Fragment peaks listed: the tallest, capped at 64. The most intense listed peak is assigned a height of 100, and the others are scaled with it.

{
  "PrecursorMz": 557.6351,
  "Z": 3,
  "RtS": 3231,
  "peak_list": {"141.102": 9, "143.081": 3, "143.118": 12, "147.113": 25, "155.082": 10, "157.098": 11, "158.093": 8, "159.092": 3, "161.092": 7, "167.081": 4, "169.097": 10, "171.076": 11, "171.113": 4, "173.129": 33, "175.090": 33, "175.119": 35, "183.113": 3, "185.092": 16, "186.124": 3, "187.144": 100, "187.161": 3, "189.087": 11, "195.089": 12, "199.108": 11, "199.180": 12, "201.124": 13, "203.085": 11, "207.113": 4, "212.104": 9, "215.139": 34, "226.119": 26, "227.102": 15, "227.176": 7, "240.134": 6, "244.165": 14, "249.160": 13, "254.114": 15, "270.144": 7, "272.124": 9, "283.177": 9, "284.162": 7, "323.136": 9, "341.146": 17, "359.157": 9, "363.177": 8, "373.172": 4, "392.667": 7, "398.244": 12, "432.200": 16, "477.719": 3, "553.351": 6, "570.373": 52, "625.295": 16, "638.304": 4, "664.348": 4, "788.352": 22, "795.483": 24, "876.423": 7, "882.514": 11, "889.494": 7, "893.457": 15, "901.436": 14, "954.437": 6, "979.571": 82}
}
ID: AMSTTSIPSPQPGKLR
Assignment confidence: 90%
Other possibilities: none found
Modifications: none; Share of listed intensity explained: 31%; Source protein: Drebrin-like protein (DBNL, A0A5F5PJ10); Location: 407-422; Species: Equus caballus; Precursor neutral mass: 1669.883 Da; Residues the ladder does not order: A1-M2, S3-I7, P10-Q11, P12-L15
Ions assigned:
- y1-NH3, 158.093
- a2, 175.090
- y1, 175.119
- b2, 203.085
- internal PGK, 283.177
- y7 2+, 398.244
- y5-NH3, 553.351
- y5, 570.373
- y7, 795.483
- b9, 876.423
- y8, 882.514
- y9, 979.571

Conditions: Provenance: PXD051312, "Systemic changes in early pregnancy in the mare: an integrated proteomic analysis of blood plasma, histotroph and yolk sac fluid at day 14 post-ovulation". The sample is from Equus caballus. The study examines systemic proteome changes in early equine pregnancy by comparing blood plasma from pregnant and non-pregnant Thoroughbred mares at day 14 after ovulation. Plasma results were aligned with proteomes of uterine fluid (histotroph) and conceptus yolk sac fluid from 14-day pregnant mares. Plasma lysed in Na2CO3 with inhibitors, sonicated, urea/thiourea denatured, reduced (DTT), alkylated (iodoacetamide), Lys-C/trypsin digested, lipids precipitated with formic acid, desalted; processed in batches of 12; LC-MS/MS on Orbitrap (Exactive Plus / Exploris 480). The peptides result from digestion with trypsin. Ion dissociation was performed by HCD.